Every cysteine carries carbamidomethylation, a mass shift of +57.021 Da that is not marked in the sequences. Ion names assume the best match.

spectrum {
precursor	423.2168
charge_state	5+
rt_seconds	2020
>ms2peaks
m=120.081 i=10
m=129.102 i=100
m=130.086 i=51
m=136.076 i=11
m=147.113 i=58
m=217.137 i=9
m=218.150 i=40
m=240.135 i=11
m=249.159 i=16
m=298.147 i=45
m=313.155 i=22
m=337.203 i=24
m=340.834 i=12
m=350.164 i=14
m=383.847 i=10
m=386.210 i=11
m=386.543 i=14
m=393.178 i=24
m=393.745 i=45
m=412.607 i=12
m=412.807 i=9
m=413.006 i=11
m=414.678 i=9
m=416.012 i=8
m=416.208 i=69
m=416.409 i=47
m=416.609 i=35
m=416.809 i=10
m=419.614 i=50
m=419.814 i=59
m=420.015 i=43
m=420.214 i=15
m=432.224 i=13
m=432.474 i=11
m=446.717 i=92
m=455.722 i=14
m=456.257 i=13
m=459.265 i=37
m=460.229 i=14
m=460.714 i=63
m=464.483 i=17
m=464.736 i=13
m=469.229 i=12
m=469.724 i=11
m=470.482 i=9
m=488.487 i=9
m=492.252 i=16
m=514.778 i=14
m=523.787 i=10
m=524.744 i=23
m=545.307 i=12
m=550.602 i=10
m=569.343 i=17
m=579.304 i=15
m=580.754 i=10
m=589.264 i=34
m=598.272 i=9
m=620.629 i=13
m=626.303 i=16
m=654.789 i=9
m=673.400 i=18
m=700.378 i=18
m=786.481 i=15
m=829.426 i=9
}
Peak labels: y1-H2O 129.102; y1-NH3 130.086; y1 147.113; y2 218.150; b2-H2O 240.135; y6²⁺ 337.203; y7²⁺ 393.745; parent-H2O⁵⁺ 419.614; parent-NH3⁵⁺ 419.814; parent-NH3⁵⁺ isotope 420.015; parent-NH3⁵⁺ 2nd isotope 420.214; int ARVE 456.257; y8²⁺ 459.265; b7-H2O²⁺ 460.714; b7²⁺ 469.724; y9-H2O²⁺ 514.778; y9²⁺ 523.787; b8-H2O²⁺ 524.744; y10-NH3²⁺ 579.304; b9-H2O²⁺ 589.264; b9²⁺ 598.272; b10-H2O²⁺ 654.789; y6 673.400; y7 786.481
Likeliest peptide: EKEEREHQEMLARVEAK
Reliability: 0.90
Mods: none | Monoisotopic mass: 2111.0430 Da | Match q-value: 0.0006 | Species: Trichoplusia ni | Neutral mass: 2111.048 Da

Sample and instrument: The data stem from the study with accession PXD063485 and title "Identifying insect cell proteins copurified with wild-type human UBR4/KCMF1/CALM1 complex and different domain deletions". The sample under study is from Trichoplusia ni. Experimental condition: strain: High Five cells; material: purified recombinant human UBR4/KCMF1/CALM1 complex with copurified insect proteins; extract: HisTrap affinity and size-exclusion purification. Enzymatic digestion was performed using trypsin. Measured on Orbitrap Exploris 480 (HCD).